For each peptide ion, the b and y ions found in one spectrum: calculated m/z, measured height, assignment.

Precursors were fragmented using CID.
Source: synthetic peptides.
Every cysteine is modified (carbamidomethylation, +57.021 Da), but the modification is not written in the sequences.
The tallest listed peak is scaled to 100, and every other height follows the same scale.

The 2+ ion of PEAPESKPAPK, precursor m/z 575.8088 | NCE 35
227.1026 / 39 b2
244.1656 / 8 y2
298.1397 / 46 b3
314.1949 / 1 y6^2+
315.2027 / 1 y3
378.7162 / 1 y7^2+
395.1925 / 1 b4
412.2554 / 14 y4
418.7111 / 3 b8^2+
427.2425 / 16 y8^2+
454.2296 / 7 b9^2+
462.7611 / 97 y9^2+
502.7560 / 1 b10^2+
524.2351 / 8 b5
527.2824 / 8 y10^2+
540.3504 / 3 y5
611.2672 / 3 b6
627.3824 / 17 y6
739.3621 / 9 b7
756.4250 / 5 y7
836.4149 / 4 b8
853.4778 / 100 y8
907.4520 / 14 b9
924.5149 / 52 y9
1004.5048 / 1 b10
1053.5575 / 4 y10

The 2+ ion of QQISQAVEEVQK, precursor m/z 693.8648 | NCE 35
257.1244 / 9 b2
275.1714 / 9 y2
366.2003 / 2 y6^2+
370.2085 / 6 b3
374.2398 / 14 y3
457.2405 / 2 b4
465.7482 / 3 y8^2+
503.2824 / 47 y4
509.2642 / 5 y9^2+
565.8062 / 16 y10^2+
585.2991 / 3 b5
632.3250 / 100 y5
656.3362 / 5 b6
731.3934 / 69 y6
755.4046 / 7 b7
802.4305 / 80 y7
884.4472 / 8 b8
930.4891 / 22 y8
1013.4898 / 2 b9
1017.5211 / 67 y9
1112.5582 / 8 b10
1130.6052 / 32 y10
1240.6168 / 8 b11
1258.6637 / 4 y11

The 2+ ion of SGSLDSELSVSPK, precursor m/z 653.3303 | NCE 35
232.0928 / 8 b3
244.1656 / 29 y2
331.1976 / 84 y3
345.1768 / 7 b4
380.2160 / 1 y7^2+
423.7320 / 1 y8^2+
430.2660 / 14 y4
460.2038 / 21 b5
481.2455 / 2 y9^2+
517.2980 / 100 y5
537.7875 / 4 y10^2+
547.2358 / 6 b6
581.3035 / 14 y11^2+
630.3821 / 46 y6
676.2784 / 8 b7
759.4247 / 25 y7
789.3625 / 37 b8
846.4567 / 72 y8
876.3945 / 9 b9
961.4836 / 99 y9
975.4630 / 30 b10
1062.4950 / 36 b11
1074.5677 / 19 y10
1159.5477 / 3 b12
1161.5997 / 4 y11

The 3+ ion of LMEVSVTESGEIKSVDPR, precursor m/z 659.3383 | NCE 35
194.1030 / 1 y3^2+
245.1318 / 8 b2
272.1717 / 53 y2
287.1532 / 1 y5^2+
351.2007 / 1 y6^2+
374.1744 / 7 b3
387.1987 / 1 y3
472.2640 / 4 y8^2+
473.2428 / 8 b4
486.2671 / 2 y4
500.7747 / 3 y9^2+
544.2908 / 7 y10^2+
560.2748 / 5 b5
573.2991 / 6 y5
608.8120 / 7 y11^2+
701.3940 / 2 y6
702.3580 / 2 b13^2+
708.8701 / 11 y13^2+
745.8740 / 6 b14^2+
752.3861 / 38 y14^2+
760.3909 / 4 b7
795.4082 / 3 b15^2+
801.9203 / 12 y15^2+
814.4781 / 6 y7
852.9216 / 100 b16^2+
866.4416 / 80 y16^2+
889.4335 / 4 b8
901.4481 / 3 b17^2+
931.9619 / 6 y17^2+
943.5208 / 2 y8
976.4656 / 2 b9
1000.5422 / 1 y9
1033.4871 / 2 b10
1087.5742 / 1 y10
1162.5297 / 2 b11
1216.6168 / 1 y11
1275.6136 / 3 b12
1317.6644 / 1 y12
1403.7086 / 1 b13

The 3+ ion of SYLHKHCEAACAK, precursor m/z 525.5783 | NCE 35
218.1499 / 2 y2
225.1125 / 1 y4^2+
251.1026 / 29 b2
251.1264 / 29 b4^2+
260.6310 / 1 y5^2+
315.1739 / 1 b5^2+
364.1867 / 4 b3
378.1806 / 4 y3
383.7034 / 3 b6^2+
405.1677 / 19 y7^2+
449.2177 / 9 y4
463.7187 / 10 b7^2+
473.6971 / 41 y8^2+
501.2456 / 13 b4
520.2548 / 19 y5
528.2400 / 1 b8^2+
537.7446 / 18 y9^2+
563.7585 / 3 b9^2+
599.2771 / 5 b10^2+
606.2740 / 84 y10^2+
629.3406 / 13 b5
649.2974 / 13 y6
662.8161 / 100 y11^2+
679.2924 / 5 b11^2+
714.8110 / 23 b12^2+
744.3477 / 3 y12^2+
766.3995 / 1 b6
809.3281 / 13 y7
926.4301 / 1 b7
946.3870 / 11 y8
1055.4728 / 1 b8
1074.4819 / 3 y9
1126.5099 / 1 b9
1197.5470 / 1 b10

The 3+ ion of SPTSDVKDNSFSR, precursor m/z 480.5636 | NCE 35
175.1190 / 1 y1
185.0921 / 29 b2
205.1133 / 1 y3^2+
248.6293 / 1 y4^2+
262.1510 / 4 y2
286.1397 / 5 b3
305.6508 / 1 y5^2+
358.1847 / 1 b7^2+
363.1643 / 1 y6^2+
373.1718 / 3 b4
409.2194 / 10 y3
427.2118 / 19 y7^2+
472.7196 / 3 b9^2+
476.7460 / 2 y8^2+
488.1987 / 12 b5
496.2514 / 7 y4
516.2357 / 2 b10^2+
534.2595 / 28 y9^2+
577.7755 / 55 y10^2+
587.2672 / 4 b6
610.2944 / 17 y5
628.2993 / 100 y11^2+
633.2858 / 8 b12^2+
676.8257 / 10 y12^2+
715.3621 / 1 b7
725.3213 / 30 y6
830.3890 / 1 b8
853.4163 / 2 y7
944.4319 / 1 b9
952.4847 / 1 y8
1067.5116 / 1 y9
1154.5437 / 1 y10

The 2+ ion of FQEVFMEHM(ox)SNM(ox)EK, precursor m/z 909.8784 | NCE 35
276.1343 / 27 b2
276.1554 / 27 y2
405.1768 / 49 b3
423.1908 / 16 y3
504.2453 / 28 b4
519.2050 / 3 y8^2+
537.2337 / 14 y4
584.7252 / 3 y9^2+
598.2492 / 2 b9^2+
624.2657 / 46 y5
641.7652 / 2 b10^2+
651.3137 / 16 b5
658.2594 / 12 y10^2+
698.7867 / 7 b11^2+
707.7936 / 59 y11^2+
771.3011 / 48 y6
772.3044 / 87 b12^2+
772.3149 / 87 y12^2+
782.3542 / 19 b6
836.8256 / 23 b13^2+
908.3600 / 1 y7
911.3968 / 1 b7
1037.4027 / 61 y8
1048.4557 / 52 b8
1168.4431 / 76 y9
1195.4911 / 31 b9
1282.5231 / 15 b10
1315.5116 / 100 y10
1396.5660 / 13 b11
1414.5800 / 25 y11
1543.6014 / 28 b12
1543.6226 / 28 y12
1672.6440 / 11 b13

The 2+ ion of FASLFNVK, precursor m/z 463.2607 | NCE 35
147.1128 / 2 y1
219.1128 / 38 b2
246.1812 / 2 y2
254.1499 / 1 y4^2+
306.1448 / 10 b3
354.2080 / 2 y6^2+
360.2242 / 6 y3
389.7265 / 2 y7^2+
419.2289 / 14 b4
507.2926 / 76 y4
566.2973 / 2 b5
620.3766 / 13 y5
680.3402 / 1 b6
707.4086 / 100 y6
778.4457 / 9 y7
779.4086 / 6 b7

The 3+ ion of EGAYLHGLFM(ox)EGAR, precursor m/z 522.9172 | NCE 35
152.0924 / 1 y3^2+
175.1190 / 4 y1
187.0713 / 1 b2
216.6137 / 2 y4^2+
246.1561 / 6 y2
258.1085 / 4 b3
290.1314 / 39 y5^2+
303.1775 / 36 y3
363.6656 / 100 y6^2+
420.2076 / 1 y7^2+
421.1718 / 4 b4
421.2138 / 4 b8^2+
432.2201 / 57 y4
448.7184 / 4 y8^2+
494.7480 / 6 b9^2+
517.2478 / 30 y9^2+
534.2559 / 1 b5
568.2657 / 2 b10^2+
573.7899 / 33 y10^2+
579.2555 / 44 y5
655.3215 / 13 y11^2+
661.2977 / 1 b12^2+
671.3148 / 15 b6
696.8163 / 1 b13^2+
719.3508 / 2 y13^2+
726.3239 / 31 y6
728.3362 / 3 b7
839.4080 / 1 y7
841.4203 / 1 b8
896.4294 / 1 y8
988.4887 / 1 b9
1135.5240 / 1 b10

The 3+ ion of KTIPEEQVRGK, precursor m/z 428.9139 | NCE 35
147.1128 / 1 y1
180.6213 / 1 y3^2+
204.1343 / 1 y2
230.1499 / 1 b2
230.1555 / 1 y4^2+
285.1683 / 2 b5^2+
294.1848 / 3 y5^2+
343.2340 / 1 b3
349.6896 / 4 b6^2+
358.7061 / 11 y6^2+
360.2354 / 1 y3
423.2274 / 100 y7^2+
440.2867 / 1 b4
459.3038 / 3 y4
463.2531 / 2 b8^2+
471.7538 / 23 y8^2+
528.2958 / 13 y9^2+
541.3036 / 1 b9^2+
569.3293 / 5 b5
569.8144 / 5 b10^2+
578.8196 / 41 y10^2+
587.3624 / 2 y5
698.3719 / 1 b6
716.4050 / 1 y6
826.4305 / 1 b7
845.4476 / 1 y7
925.4989 / 1 b8
942.5003 / 1 y8
1055.5844 / 1 y9

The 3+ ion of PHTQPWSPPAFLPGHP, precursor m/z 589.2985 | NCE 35
204.1055 / 1 y4^2+
232.6162 / 1 b4^2+
235.1190 / 3 b2
253.1295 / 1 y2
281.1426 / 1 b5^2+
310.1510 / 1 y3
334.1818 / 1 y6^2+
336.1666 / 2 b3
374.1823 / 5 b6^2+
407.2037 / 12 y4
417.6983 / 6 b7^2+
418.2267 / 10 y8^2+
464.2252 / 9 b4
466.2247 / 4 b8^2+
466.7531 / 100 y9^2+
510.2691 / 20 y10^2+
520.2878 / 6 y5
550.2696 / 5 b10^2+
561.2780 / 21 b5
603.3087 / 2 y11^2+
623.8038 / 5 b11^2+
651.8351 / 13 y12^2+
667.3562 / 6 y6
680.3458 / 16 b12^2+
715.8644 / 4 y13^2+
738.3933 / 5 y7
747.3573 / 7 b6
757.3830 / 3 b14^2+
766.3882 / 4 y14^2+
825.9124 / 6 b15^2+
834.3893 / 45 b7
835.4461 / 31 y8
931.4421 / 1 b8
932.4988 / 6 y9
1019.5309 / 3 y10
1099.5320 / 1 b10
1205.6102 / 1 y11
1246.6003 / 1 b11

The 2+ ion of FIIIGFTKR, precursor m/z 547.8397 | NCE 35
175.1190 / 8 y1
261.1598 / 59 b2
276.1686 / 2 y4^2+
303.2139 / 5 y2
304.6794 / 3 y5^2+
361.2214 / 7 y6^2+
374.2438 / 43 b3
404.2616 / 8 y3
417.7634 / 84 y7^2+
474.3055 / 12 y8^2+
487.3279 / 6 b4
551.3300 / 1 y4
608.3515 / 100 y5
691.4178 / 6 b6
721.4355 / 81 y6
792.4655 / 3 b7
834.5196 / 70 y7
920.5604 / 4 b8
947.6036 / 6 y8